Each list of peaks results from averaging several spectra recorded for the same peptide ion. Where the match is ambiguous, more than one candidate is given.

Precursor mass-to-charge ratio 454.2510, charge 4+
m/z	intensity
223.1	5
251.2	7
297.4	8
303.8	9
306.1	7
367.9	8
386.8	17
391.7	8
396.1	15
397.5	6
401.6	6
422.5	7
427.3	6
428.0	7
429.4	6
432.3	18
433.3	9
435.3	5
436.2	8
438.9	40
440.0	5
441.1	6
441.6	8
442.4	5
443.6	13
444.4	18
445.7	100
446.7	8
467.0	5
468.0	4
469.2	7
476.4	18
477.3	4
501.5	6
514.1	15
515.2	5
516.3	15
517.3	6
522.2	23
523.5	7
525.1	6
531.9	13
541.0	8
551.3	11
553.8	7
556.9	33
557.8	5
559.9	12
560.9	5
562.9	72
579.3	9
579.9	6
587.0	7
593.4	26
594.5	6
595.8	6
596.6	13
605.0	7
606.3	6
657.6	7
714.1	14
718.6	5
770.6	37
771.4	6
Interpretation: HIAFHQEQGHQLLKK
Reliability: confident
Other candidates: nothing close
PTMs: none
Molecular formula: C82H128N26O21
Matched intensity: 37%
Taxon: Rattus norvegicus
What each peak is: b11 3+ (438.9), b13 2+ (770.6), b14 3+ (556.9), b10 2+ (593.4), y13 3+ (522.2), b7 2+ (432.3), y8 2+ or b12 3+ (476.4), b13 3+ (514.1), b10 3+ (396.1), b12 2+ (714.1), y14 3+ (559.9), b5 2+ (303.8), b6 2+ (367.9), y9 2+ (541.0), y10 2+ (605.0), b4 (469.2), b5 (606.3), y4 (501.5)

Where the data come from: This sample is of Rattus norvegicus origin. These are CID spectra. Expect fragment mass errors of up to 0.5 m/z.